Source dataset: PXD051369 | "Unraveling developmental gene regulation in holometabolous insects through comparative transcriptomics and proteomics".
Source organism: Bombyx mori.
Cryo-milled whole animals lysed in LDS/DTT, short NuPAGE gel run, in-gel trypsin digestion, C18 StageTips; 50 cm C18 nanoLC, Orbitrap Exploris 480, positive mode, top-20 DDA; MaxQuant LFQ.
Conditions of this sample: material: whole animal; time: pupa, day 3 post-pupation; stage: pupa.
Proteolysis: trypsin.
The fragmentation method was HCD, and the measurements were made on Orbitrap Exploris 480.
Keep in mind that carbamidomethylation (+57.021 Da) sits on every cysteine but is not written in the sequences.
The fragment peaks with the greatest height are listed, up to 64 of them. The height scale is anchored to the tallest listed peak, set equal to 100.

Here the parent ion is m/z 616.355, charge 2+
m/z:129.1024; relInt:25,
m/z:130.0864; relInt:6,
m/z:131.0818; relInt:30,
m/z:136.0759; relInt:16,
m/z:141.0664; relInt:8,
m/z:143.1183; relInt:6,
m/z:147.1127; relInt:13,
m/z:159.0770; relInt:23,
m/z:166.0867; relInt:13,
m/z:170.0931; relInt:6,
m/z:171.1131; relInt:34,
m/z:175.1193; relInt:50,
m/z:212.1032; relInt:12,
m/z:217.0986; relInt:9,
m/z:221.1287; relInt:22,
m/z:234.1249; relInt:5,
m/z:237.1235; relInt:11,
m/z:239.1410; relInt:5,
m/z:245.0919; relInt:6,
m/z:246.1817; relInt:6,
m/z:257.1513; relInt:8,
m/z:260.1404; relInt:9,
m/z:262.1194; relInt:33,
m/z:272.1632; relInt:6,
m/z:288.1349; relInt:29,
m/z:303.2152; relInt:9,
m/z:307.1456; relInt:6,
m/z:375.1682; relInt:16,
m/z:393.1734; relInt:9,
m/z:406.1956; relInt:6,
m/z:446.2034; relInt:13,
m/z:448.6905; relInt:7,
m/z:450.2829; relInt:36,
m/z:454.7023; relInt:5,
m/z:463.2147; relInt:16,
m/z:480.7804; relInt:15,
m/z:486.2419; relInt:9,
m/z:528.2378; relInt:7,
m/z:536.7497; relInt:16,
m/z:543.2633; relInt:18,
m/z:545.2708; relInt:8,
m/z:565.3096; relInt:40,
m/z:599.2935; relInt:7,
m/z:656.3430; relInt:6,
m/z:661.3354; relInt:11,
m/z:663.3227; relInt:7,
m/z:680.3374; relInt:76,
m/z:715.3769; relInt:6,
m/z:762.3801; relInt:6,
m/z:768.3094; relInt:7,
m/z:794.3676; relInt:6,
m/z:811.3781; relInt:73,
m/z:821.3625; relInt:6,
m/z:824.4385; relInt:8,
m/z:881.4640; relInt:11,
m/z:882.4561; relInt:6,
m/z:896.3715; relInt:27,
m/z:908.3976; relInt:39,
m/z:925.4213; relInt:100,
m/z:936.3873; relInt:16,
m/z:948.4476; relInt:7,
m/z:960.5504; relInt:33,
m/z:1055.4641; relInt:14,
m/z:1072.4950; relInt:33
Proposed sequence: no reliable match